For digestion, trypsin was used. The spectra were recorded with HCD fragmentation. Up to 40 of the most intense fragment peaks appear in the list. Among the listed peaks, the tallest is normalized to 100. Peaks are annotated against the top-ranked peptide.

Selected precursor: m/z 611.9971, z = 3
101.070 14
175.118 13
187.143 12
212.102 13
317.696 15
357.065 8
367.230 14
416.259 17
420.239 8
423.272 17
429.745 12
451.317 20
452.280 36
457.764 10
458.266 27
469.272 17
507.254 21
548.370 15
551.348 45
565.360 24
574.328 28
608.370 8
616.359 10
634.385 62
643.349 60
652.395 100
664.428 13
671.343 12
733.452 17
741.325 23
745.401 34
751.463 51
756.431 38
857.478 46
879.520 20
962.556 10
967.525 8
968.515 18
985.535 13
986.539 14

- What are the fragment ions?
  y1 +R (175.118); y4 +GAL (416.259); y6 +GT (574.328); y7 +S(ph) (741.325); b1 +(tmtpro)-F (452.280); b2 +V (551.348); b3 +T (652.395); b4 +V (751.463); b5 +Q (879.520); y7-H3PO4 (643.349); y8-H3PO4 (756.431); y9-H3PO4 (857.478); y10-H3PO4 (985.535); b3-H2O (634.385); b4-H2O (733.452); b6-H2O (962.556); Q immonium (101.070); y10-H3PO4 M+1 (986.539)

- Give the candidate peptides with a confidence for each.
  (tmtpro)-FVTVQTIS(ph)GTGALR [probable]

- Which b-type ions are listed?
  b1, b2, b3, b4 and b5.

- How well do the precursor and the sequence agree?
  The error is -1.5 ppm, given a calculated m/z of 611.9980.

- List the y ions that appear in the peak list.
  y1, y4, y6 and y7.

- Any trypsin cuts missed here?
  Zero.